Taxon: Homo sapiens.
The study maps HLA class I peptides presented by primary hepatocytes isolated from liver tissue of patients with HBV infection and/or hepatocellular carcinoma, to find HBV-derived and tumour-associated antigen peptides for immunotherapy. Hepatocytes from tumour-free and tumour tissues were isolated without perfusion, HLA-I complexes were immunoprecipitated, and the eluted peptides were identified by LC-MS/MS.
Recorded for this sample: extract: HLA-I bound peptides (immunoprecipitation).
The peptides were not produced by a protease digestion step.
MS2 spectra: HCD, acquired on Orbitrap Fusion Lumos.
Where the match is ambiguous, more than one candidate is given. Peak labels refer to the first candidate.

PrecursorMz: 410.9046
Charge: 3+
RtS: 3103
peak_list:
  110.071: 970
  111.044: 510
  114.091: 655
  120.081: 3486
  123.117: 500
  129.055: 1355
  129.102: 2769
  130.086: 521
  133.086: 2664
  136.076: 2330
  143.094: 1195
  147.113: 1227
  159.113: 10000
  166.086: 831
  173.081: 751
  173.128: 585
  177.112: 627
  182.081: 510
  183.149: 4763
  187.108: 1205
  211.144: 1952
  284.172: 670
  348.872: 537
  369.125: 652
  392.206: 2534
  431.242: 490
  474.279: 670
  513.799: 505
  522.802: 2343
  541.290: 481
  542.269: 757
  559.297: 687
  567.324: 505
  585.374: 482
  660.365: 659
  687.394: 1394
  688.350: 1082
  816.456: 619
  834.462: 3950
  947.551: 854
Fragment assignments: 147.11 y1 | 284.17 y2 | 431.24 y3 | 559.30 y4 | 687.39 y5 | 834.46 y6 | 522.80 y8++ | 348.87 y8+++ | 187.11 b2 | 129.10 y1-H2O | 130.09 y1-NH3 | 541.29 y4-H2O | 542.27 y4-NH3 | 159.11 a2 | 183.15 int PI-CO | 211.14 int PI | 110.07 Imm-H | 120.08 Imm-F
Possible sequences:
1) SVPIFKQFHK (confidence 0.99)
Modified residues: none; Molecular formula: C60H91N15O13; Error: -0.1 ppm; Share of listed intensity explained: 64%; Backbone bonds with an ion: 7 of 9; Precursor neutral mass: 1229.692 Da; Order not shown by the fragments: S1-V2, P3-I4